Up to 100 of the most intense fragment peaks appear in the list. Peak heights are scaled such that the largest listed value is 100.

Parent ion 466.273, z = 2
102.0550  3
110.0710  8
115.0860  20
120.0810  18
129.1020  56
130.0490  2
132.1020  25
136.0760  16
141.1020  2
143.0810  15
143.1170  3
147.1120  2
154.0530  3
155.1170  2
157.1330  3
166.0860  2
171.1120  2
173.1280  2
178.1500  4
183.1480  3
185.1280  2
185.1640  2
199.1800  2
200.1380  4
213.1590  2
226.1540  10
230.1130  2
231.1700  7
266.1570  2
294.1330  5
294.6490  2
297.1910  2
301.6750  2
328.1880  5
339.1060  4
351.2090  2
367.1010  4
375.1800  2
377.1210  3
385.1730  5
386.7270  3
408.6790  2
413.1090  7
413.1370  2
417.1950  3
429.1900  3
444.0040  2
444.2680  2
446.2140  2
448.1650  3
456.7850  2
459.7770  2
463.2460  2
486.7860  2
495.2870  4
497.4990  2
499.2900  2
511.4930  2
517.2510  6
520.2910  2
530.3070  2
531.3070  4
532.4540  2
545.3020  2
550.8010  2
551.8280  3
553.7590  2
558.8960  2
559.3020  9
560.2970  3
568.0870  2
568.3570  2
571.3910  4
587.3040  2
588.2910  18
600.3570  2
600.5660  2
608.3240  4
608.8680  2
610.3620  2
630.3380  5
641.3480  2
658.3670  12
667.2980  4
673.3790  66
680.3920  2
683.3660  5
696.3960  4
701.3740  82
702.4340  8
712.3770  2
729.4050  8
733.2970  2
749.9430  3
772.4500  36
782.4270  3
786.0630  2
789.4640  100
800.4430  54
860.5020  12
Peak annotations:
a2: 115.0860
y1: 132.1020
b2: 143.0810
internal AL-CO: 157.1330
internal AL: 185.1280
y2-H2O: 213.1590
b3: 230.1130
y2: 231.1700
b6 2+: 294.6490
internal SMR: 375.1800
internal ASMR: 446.2140
b5: 517.2510
a6: 560.2970
y5: 571.3910
b6: 588.2910
a7: 673.3790
b7-H2O: 683.3660
b7: 701.3740
y6: 702.4340
a8: 772.4500
b8-H2O: 782.4270
y7: 789.4640
b8: 800.4430
y8: 860.5020
Assignment: AASMRALVL
Confidence: 0.99
Modifications: none
Formula: C40H74N12O11S
Monoisotopic mass: 930.5321 Da
Share of listed intensity explained: 61%
Bond coverage: 8 of 8
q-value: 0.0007
Measured neutral mass: 930.531 Da

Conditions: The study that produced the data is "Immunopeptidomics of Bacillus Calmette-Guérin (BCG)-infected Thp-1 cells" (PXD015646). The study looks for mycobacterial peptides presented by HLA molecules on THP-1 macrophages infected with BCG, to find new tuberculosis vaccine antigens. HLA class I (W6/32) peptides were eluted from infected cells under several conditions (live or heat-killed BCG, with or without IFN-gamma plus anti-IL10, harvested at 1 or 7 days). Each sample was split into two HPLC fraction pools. Experimental condition: organism: Homo sapiens infected with Mycobacterium bovis BCG; strain: THP-1; material: macrophage-like cells (PMA-differentiated); treatment: infection with BCG-GFP; extract: HLA class I-bound peptides (W6/32 immunoprecipitation); fraction: pooled even HPLC fractions. No protease digestion was performed before the peptides were measured. Note that the instrument was Orbitrap Fusion Lumos.